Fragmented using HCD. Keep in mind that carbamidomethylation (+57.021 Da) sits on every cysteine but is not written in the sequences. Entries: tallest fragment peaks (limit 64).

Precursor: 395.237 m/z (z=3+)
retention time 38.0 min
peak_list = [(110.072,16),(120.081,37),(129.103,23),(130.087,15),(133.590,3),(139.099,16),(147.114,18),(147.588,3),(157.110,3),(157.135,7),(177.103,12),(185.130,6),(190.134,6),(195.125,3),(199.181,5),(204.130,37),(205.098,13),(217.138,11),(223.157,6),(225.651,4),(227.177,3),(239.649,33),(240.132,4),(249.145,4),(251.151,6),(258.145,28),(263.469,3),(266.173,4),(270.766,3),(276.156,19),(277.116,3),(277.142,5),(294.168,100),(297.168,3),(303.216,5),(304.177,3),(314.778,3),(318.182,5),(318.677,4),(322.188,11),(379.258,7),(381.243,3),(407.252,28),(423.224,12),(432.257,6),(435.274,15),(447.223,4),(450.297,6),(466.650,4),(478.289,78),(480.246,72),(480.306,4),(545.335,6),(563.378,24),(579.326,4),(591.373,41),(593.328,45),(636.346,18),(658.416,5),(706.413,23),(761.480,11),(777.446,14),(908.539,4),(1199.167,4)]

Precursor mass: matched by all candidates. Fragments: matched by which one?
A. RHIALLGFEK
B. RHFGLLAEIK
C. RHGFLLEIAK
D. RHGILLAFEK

A fits best. The b and y ions that match come to 18 for A, 4 for B, 3 for C and 9 for D.

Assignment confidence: very strong
Interpreted peaks: 147.114 y1, 276.156 y2, 423.224 y3, 480.246 y4, 593.328 y5, 297.168 y5++, 706.413 y6, 777.446 y7, 294.168 b2, 147.588 b2++, 407.252 b3, 204.130 b3++, 478.289 b4, 239.649 b4++, 591.373 b5, 761.480 b7, 381.243 b7++, 908.539 b8, 129.103 y1-H2O, 130.087 y1-NH3, 258.145 y2-H2O, 277.142 b2-NH3, 195.125 b3-H2O++, 266.173 a2, 379.258 a3, 450.297 a4, 563.378 a5, 157.135 int. IA-CO, 177.103 int. GF-CO, 185.130 int. IA, 199.181 int. LL-CO, 205.098 int. GF, 223.157 int. HI-CO, 227.177 int. LL, 251.151 int. HI, 277.116 int. FE, 318.182 int. LGF, 322.188 int. HIA, 435.274 int. HIAL, 447.223 int. LGFE, 110.072 imm H, 120.081 imm F